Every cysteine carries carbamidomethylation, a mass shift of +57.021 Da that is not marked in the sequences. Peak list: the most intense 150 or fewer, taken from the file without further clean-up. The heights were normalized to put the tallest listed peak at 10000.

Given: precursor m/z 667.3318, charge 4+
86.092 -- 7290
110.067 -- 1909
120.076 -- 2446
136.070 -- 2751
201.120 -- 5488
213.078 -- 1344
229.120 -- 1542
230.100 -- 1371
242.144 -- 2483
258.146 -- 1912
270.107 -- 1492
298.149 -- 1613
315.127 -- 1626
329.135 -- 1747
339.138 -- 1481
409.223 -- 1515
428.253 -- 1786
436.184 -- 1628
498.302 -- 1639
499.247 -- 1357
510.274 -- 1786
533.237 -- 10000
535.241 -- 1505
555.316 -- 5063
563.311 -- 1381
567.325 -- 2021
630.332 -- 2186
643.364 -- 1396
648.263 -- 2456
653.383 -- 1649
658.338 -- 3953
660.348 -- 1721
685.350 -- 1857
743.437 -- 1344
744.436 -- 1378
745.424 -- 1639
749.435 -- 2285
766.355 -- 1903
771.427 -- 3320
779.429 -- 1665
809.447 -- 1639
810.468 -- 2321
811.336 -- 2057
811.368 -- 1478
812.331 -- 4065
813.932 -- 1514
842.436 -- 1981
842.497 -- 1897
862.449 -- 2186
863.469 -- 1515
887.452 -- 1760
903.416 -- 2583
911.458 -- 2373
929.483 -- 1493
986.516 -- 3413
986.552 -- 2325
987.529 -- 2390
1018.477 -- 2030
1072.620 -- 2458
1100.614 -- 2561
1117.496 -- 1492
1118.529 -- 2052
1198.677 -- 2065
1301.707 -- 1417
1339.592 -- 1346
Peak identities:
533.237	y4
658.338	b5
986.516	b9
771.427	b6
648.263	y5
1198.677	b11
811.336	y6
258.146	y2-H2O
498.302	b4
436.184	y3
929.483	b8
270.107	int PDG
Top hit: RVLECLASGIVMPDGSGIYDPCEK
Estimated confidence: probable
Modifications: only the fixed ones
Bonds covered: 10 of 23
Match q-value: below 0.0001
Source protein: Interleukin enhancer-binding factor 3 (ILF3, Q12906)
Protein's organism: Homo sapiens

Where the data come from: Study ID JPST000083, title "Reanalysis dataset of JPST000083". In terms of species, the sample is from Homo sapiens. Proteins were digested with trypsin. What were the spectra measured on? TripleTOF 5600.